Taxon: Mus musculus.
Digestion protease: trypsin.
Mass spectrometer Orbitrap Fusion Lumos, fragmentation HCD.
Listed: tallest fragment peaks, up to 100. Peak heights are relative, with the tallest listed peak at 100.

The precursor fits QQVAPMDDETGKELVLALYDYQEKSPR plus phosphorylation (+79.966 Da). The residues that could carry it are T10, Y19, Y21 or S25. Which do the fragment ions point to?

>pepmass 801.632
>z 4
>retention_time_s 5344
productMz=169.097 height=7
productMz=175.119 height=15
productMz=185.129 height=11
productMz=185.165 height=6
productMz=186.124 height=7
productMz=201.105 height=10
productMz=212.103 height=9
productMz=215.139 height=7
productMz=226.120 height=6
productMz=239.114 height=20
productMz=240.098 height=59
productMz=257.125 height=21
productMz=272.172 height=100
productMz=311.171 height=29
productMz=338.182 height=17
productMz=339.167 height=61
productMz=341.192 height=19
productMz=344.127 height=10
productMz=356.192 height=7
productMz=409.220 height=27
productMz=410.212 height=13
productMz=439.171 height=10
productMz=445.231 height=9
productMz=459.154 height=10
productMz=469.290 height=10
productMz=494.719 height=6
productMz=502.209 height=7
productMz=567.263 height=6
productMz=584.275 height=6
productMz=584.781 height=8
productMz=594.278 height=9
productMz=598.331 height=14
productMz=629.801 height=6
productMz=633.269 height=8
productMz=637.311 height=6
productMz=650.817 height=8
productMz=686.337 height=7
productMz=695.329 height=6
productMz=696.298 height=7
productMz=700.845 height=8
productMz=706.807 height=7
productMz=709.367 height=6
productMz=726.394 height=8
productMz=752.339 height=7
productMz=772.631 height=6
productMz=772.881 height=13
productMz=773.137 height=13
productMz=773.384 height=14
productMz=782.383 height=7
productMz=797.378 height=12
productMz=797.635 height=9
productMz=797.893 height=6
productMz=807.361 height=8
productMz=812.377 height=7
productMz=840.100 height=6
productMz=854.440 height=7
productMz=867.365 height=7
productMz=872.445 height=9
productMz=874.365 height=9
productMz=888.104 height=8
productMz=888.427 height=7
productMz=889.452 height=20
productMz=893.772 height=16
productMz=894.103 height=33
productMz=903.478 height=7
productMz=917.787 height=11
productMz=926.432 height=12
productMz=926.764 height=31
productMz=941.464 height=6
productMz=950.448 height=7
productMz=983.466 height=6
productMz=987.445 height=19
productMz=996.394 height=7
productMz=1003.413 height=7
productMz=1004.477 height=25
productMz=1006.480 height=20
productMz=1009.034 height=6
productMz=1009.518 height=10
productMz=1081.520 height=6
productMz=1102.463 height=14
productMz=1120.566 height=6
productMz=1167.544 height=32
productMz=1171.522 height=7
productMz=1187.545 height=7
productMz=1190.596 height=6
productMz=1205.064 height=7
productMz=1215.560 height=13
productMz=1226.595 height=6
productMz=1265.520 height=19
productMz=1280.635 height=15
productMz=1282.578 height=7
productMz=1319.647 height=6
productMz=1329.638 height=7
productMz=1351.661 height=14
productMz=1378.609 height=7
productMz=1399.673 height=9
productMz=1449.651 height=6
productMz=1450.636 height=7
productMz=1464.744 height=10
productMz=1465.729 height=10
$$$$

Agreement with y3 at 439.171, y4 at 567.263 and y5 at 696.298 is found for S25 but not for Y21. Agreement with y3 at 439.171, y7 at 987.445 and y8 at 1102.463 is found for S25 but not for Y19. The site that agrees with y7 at 987.445, y8 at 1102.463 and y9 at 1265.520 is S25 and not T10. QQVAPMDDETGKELVLALYDYQEKS[Phospho]PR, with S25 as the site.

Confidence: 99%
Marked peaks:
internal-AP: 169.097
y1: 175.119
internal-LA: 185.129
internal-GK: 186.124
b2-H2O: 239.114
b2-NH3: 240.098
b2: 257.125
y2: 272.172
b3-H2O: 338.182
b3-NH3: 339.167
y3-H3PO4: 341.192
internal-PMD: 344.127
b3: 356.192
b4-H2O: 409.220
y3: 439.171
y7-H3PO4(2+): 445.231
internal-PMDD: 459.154
y4-H3PO4: 469.290
y4: 567.263
y9-H3PO4(2+): 584.275
y9-H3PO4(2+) M+1: 584.781
y5-H3PO4: 598.331
y9(2+): 633.269
b6-H2O: 637.311
y5: 696.298
b13-NH3(2+): 706.807
y6-H3PO4: 726.394
b7-H2O: 752.339
p-NH3(4+): 797.378
p-NH3(4+) M+1: 797.635
b15-H2O(2+): 812.377
b8-H2O: 867.365
y7-H3PO4: 889.452
y15-H3PO4(2+): 903.478
y23(3+): 926.432
y23(3+) M+1: 926.764
y7: 987.445
b9-H2O: 996.394
y8-H3PO4: 1004.477
y8: 1102.463
y9-H3PO4: 1167.544
y9: 1265.520
y10-H3PO4: 1280.635
b12-H2O: 1282.578
y11-H3PO4: 1351.661
y10: 1378.609
y11: 1449.651
y12-H3PO4: 1464.744